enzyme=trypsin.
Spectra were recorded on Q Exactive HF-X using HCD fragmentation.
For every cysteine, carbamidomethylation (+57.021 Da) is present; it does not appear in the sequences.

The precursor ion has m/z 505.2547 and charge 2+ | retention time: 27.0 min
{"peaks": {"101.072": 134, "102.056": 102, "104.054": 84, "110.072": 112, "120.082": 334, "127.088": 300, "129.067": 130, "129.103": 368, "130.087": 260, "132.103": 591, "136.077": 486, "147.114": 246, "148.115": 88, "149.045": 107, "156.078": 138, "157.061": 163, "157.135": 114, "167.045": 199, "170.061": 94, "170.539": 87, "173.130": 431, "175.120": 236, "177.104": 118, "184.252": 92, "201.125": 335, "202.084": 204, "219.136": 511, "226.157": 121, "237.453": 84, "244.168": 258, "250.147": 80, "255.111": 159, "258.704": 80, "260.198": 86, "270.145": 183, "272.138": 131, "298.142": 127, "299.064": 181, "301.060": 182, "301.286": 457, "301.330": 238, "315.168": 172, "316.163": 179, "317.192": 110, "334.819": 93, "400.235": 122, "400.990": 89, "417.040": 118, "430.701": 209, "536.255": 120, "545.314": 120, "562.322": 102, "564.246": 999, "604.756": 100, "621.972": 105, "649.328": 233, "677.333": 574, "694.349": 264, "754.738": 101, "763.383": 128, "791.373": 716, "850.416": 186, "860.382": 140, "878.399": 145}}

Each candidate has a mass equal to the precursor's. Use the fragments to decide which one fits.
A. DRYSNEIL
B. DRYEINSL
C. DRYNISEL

DRYEINSL, listed as B. Totals of matched b and y ions: 3 for A, 7 for B and 3 for C.

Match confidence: 0.98
Annotation:
y1 132.103
y2 219.136
b2 272.138
b4 564.246
b5 677.333
b6 791.373
b7 878.399
y2-H2O 201.125
y3-H2O 315.168
b2-NH3 255.111
b7-H2O++ 430.701
a6 763.383
a7 850.416
imm. E 102.056
imm. Y 136.077